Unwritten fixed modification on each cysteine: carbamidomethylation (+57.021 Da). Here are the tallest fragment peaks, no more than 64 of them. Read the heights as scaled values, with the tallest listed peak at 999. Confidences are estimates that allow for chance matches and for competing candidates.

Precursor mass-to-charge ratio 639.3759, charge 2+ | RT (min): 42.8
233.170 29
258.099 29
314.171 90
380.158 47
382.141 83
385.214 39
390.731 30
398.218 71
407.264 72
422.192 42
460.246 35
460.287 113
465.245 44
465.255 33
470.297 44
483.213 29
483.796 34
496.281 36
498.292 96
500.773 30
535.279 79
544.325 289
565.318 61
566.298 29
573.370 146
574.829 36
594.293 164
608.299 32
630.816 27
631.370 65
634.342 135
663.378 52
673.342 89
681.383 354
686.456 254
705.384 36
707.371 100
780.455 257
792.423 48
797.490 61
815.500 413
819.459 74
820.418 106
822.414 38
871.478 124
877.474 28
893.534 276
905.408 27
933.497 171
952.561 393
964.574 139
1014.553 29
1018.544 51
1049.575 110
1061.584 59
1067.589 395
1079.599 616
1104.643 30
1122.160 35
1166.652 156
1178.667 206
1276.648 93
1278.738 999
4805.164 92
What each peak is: y3 407.264, y4 544.325, y5 681.383, y6 780.455, y6²⁺ 390.731, y7 893.534, y8 964.574, y9 1079.599, y10 1178.667, b3 314.171, b5 498.292, b8 871.478, b9 1018.544, y9-H2O 1061.584, b9-H2O²⁺ 500.773, a5 470.297, internal-HFI 398.218, internal-HHF 422.192, internal-HHFI 535.279
Likeliest peptide: VVDALVHHFIK (0.99)
Chemical formula: C61H96N16O14
Monoisotopic mass: 1276.7292 Da
Share of listed intensity explained: 37%
Backbone bonds with an ion: 9 of 10
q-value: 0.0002
Measured neutral mass: 1276.737 Da
Probable co-eluting peptide: LVDHEIITLAR (2+), giving y4 460.287, b4 465.245, y5 573.370, y6 686.456, b6 707.371, y7 815.500, y8 952.561, y9 1067.589, y10 1166.652

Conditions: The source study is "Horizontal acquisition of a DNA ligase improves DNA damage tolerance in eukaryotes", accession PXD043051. The biological source of the sample is Adineta vaga. Sample details: material: whole animal soluble protein extract. Proteins were cut into peptides with trypsin. Recorded on timsTOF Pro.